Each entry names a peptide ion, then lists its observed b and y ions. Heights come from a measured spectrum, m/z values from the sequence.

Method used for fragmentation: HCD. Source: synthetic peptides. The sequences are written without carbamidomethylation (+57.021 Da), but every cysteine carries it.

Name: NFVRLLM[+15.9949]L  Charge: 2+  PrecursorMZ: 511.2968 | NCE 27
* 132.102 12 y1
* 262.119 32 b2
* 279.137 39 y2
* 315.690 3 b5 2+
* 361.187 10 b3
* 372.232 8 b6 2+
* 392.221 6 y3
* 445.749 21 b7 2+
* 454.275 3 y7 2+
* 505.305 2 y4
* 517.288 9 b4
* 630.372 19 b5
* 661.407 33 y5
* 743.456 52 b6
* 760.475 100 y6
* 890.492 19 b7
* 907.543 7 y7

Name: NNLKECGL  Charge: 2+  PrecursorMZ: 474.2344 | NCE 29
* 132.102 36 y1
* 189.123 45 y2
* 229.093 60 b2
* 342.177 20 b3
* 349.154 25 y3
* 360.191 4 y6 2+
* 478.197 14 y4
* 599.315 5 b5
* 606.292 100 y5
* 719.376 84 y6
* 759.345 6 b6
* 816.367 23 b7
* 833.419 19 y7

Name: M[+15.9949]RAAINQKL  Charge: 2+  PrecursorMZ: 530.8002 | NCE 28
* 132.102 2 y1
* 260.197 34 y2
* 304.144 4 b2
* 337.176 8 b6 2+
* 375.181 3 b3
* 388.255 4 y3
* 401.205 8 b7 2+
* 446.218 17 b4
* 465.253 15 b8 2+
* 502.298 8 y4
* 559.302 59 b5
* 615.382 2 y5
* 673.345 56 b6
* 757.457 3 y7
* 801.404 100 b7
* 929.499 3 b8

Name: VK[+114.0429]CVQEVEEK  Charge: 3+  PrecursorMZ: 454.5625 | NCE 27
* 147.113 10 y1
* 251.626 10 b3 2+
* 252.637 5 y4 2+
* 276.155 29 y2
* 301.160 9 b4 2+
* 342.214 13 b2
* 365.189 10 b5 2+
* 381.187 3 y6 2+
* 405.198 25 y3
* 429.711 5 b6 2+
* 430.722 1 y7 2+
* 502.244 56 b3
* 504.266 57 y4
* 510.737 3 y8 2+
* 601.313 44 b4
* 631.806 8 y9 2+
* 633.309 100 y5
* 729.371 8 b5
* 761.368 27 y6
* 858.414 10 b6
* 860.436 3 y7
* 1020.467 3 y8

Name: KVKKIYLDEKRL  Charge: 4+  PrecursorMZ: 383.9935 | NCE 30
* 132.102 7 y1
* 208.653 11 y3 2+
* 228.171 21 b2
* 273.174 100 y4 2+
* 288.203 46 y2
* 330.687 18 y5 2+
* 356.266 11 b3
* 380.758 4 b6 2+
* 387.229 29 y6 2+
* 416.298 39 y3
* 435.934 11 y10 3+
* 468.761 61 y7 2+
* 468.957 36 y11 3+
* 484.361 7 b4
* 494.813 25 b8 2+
* 525.303 18 y8 2+
* 545.341 25 y4
* 589.351 25 y9 2+
* 653.398 18 y10 2+
* 660.367 64 y5
* 773.452 29 y6
* 936.515 21 y7
* 1049.599 7 y8

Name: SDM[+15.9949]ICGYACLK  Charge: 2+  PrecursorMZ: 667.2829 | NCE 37
* 147.113 39 y1
* 203.066 22 b2
* 260.197 40 y2
* 350.102 100 b3
* 420.228 65 y3
* 436.194 1 y7 2+
* 463.186 7 b4
* 491.265 51 y4
* 566.253 1 y9 2+
* 654.328 15 y5
* 680.238 2 b6
* 711.349 59 y6
* 871.380 83 y7
* 984.464 24 y8

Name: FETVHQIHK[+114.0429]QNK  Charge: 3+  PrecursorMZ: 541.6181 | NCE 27
* 261.156 6 y2
* 277.118 33 b2
* 378.166 4 b3
* 384.709 2 y5 2+
* 573.810 24 y8 2+
* 623.344 12 y9 2+
* 631.352 4 y4
* 673.868 100 y10 2+
* 681.849 6 b10 2+
* 738.389 27 y11 2+
* 768.411 6 y5
* 881.495 4 y6

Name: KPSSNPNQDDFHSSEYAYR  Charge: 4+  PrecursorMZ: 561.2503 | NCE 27
* 175.119 5 y1
* 205.113 2 y3 2+
* 226.155 7 b2
* 257.635 1 b5 2+
* 286.645 6 y4 2+
* 306.161 4 b6 2+
* 313.187 3 b3
* 338.182 13 y2
* 363.182 7 b7 2+
* 387.177 1 y9 3+
* 400.219 8 b4
* 409.219 25 y3
* 427.212 5 b8 2+
* 506.548 1 y12 3+
* 506.728 17 y8 2+
* 514.262 100 b5
* 572.283 22 y4
* 576.913 42 y14 3+
* 580.262 25 y9 2+
* 611.315 2 b6
* 637.775 28 y10 2+
* 695.289 53 y11 2+
* 701.325 7 y5
* 705.300 2 y18 3+
* 725.358 10 b7
* 759.318 33 y12 2+
* 788.357 14 y6
* 816.340 16 y13 2+
* 835.856 1 b15 2+
* 864.866 5 y14 2+
* 875.389 30 y7
* 1012.448 6 y8
* 1159.517 2 y9